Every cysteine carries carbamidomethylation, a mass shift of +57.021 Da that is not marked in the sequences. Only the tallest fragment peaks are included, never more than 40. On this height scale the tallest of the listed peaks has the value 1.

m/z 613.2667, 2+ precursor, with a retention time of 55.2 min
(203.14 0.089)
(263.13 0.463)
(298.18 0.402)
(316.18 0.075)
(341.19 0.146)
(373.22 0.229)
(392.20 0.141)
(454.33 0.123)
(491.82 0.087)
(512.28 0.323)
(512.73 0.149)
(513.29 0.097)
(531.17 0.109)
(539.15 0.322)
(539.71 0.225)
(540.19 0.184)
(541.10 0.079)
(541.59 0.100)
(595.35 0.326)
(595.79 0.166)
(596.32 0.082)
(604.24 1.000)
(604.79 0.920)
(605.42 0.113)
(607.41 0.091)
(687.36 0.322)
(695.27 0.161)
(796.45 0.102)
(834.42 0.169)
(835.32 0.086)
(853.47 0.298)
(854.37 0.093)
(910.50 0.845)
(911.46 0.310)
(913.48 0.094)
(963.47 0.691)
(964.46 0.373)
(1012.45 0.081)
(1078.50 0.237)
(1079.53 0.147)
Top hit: DSLGGTRFEDE
Estimated confidence: 99%
Elemental formula: C50H76N14O22 | Monoisotopic mass: 1224.5259 Da | Precursor mass error: -5.7 ppm | Explained intensity: 72% | Bonds covered: 9 of 10 | Protein: Uncharacterized protein (AB1Y20_018466, A0AB34JNF3) | Position in protein: 105-115 | Species: Prymnesium parvum | Precursor neutral mass: 1224.519 Da | Peptide ends: one end was not made by the enzyme
Identified fragments: b2 = 203.14 | y2 = 263.13 | b3-H2O = 298.18 | b3 = 316.18 | b4 = 373.22 | y3 = 392.20 | y9 2+ = 512.28 | b6 = 531.17 | y4 = 539.15 | b10 2+ = 539.71 | precursor-H2O 2+ = 604.24 | b7 = 687.36 | y5 = 695.27 | y6 = 796.45 | b8 = 834.42 | b8 13C = 835.32 | y7 = 853.47 | y7 13C = 854.37 | y8 = 910.50 | y8 13C = 911.46 | b9 = 963.47 | b9 13C = 964.46 | b10 = 1078.50 | b10 13C = 1079.53

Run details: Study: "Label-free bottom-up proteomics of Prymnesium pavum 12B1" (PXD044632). The biological source of the sample is Prymnesium parvum. Sample details: strain: 12B1; material: lyophilized cell pellet; extract: tryptic peptides (urea/SDS lysate). Digested with trypsin. How were the spectra acquired? On Orbitrap Fusion, using CID. Fragments were measured at unit resolution, so match them within 0.5 m/z.